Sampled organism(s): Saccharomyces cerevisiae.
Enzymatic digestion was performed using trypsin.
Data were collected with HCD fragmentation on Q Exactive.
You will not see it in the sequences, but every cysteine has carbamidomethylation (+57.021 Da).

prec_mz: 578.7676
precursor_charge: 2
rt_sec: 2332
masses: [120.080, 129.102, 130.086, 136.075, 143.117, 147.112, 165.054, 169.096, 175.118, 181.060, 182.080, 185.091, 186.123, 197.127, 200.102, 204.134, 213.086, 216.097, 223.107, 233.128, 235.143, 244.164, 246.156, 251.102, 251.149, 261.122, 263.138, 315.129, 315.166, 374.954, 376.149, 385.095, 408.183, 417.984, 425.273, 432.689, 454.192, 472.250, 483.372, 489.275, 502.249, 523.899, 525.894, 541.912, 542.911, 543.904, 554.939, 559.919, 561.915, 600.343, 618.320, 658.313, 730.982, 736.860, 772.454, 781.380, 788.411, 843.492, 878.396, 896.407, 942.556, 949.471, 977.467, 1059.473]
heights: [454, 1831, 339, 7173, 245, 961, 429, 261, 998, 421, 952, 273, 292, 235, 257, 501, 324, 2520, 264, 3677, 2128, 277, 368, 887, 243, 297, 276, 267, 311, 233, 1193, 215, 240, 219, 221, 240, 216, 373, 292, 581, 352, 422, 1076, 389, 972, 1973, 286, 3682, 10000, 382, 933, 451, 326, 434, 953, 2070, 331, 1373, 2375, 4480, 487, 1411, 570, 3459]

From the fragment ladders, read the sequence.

Precursor: m/z 578.7676; charge: 2+; neutral mass: 1155.521 Da.

In the y series, reading runs from the C-terminus and begins at water plus a proton (19.018):
y1 175.118: +156.100 = R
y? 489.275: +314.157 = tentatively K + W, or Q + W, order unknown
y? 618.320: +129.045 = E
y? 781.380: +163.060 = Y
y? 896.407: +115.027 = D
y? 1059.473: +163.066 = Y
From the final y ion to the full peptide (MH+): 97.05 = P

Starting from a proton (1.007), the b series reads from the N-terminus:
b2 261.122: +260.115 = tentatively L/I + M(+15.99), or P + Y, order unknown
b3 376.149: +115.027 = D

Partial sequence: PYDYE(314.157 Da)R.

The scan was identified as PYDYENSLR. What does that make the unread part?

NSL weighs 314.159, for the gap of 314.157.
Calculated mass 1155.520 Da; observed 1155.521 Da.

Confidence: near certain, 99%
Peak annotations:
| m/z | ion |
|---|---|
| 136.075 | imm(Y) |
| 896.407 | y7 |
| 233.128 | a2 |
| 1059.473 | y8 |
| 878.396 | y7-H2O |
| 781.380 | y6 |
| 376.149 | b3 |
| 175.118 | y1 |
| 618.320 | y5 |
| 489.275 | y4 |
| 472.250 | y4-NH3 |
| 315.166 | NSL internal |
| 261.122 | b2 |